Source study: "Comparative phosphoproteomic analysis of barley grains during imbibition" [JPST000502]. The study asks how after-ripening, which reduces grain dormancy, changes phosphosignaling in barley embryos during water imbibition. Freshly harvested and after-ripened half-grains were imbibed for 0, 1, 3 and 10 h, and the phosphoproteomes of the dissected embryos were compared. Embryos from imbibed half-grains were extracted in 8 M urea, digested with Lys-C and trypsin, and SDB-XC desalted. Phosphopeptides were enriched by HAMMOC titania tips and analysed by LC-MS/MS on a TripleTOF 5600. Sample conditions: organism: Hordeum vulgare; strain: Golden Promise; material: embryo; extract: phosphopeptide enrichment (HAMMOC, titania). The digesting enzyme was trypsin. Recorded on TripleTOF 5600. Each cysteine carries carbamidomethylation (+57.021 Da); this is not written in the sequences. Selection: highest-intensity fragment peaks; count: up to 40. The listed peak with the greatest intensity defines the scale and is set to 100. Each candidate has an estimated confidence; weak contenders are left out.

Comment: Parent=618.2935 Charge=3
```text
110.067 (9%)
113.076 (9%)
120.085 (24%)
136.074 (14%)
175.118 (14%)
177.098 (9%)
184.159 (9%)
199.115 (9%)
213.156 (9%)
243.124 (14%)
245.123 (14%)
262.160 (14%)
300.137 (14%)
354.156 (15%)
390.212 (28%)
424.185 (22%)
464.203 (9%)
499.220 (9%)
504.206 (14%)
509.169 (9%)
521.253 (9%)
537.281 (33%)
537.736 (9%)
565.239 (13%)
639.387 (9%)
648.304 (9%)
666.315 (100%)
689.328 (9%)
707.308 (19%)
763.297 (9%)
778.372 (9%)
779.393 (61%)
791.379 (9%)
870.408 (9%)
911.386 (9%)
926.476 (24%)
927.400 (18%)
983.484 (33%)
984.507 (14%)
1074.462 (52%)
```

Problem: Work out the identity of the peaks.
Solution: 136.074 is Y immonium; 175.118 is y1; 245.123 is y2-NH3; 354.156 is b7^2; 390.212 is y3; 464.203 is b9^2; 504.206 is internal PEGYG; 521.253 is b5; 537.281 is y4; 537.736 is b10^2; 648.304 is y5-H2O; 666.315 is y5; 707.308 is b7; 779.393 is y6; 926.476 is y7; 927.400 is b9; 983.484 is y8; 1074.462 is b10

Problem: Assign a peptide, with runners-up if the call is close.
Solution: HTGQPEGYGFIEFQSR
Confidence: very strong

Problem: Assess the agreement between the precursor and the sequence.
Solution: The mass error is +2.5 ppm, as the calculated m/z is 618.2919.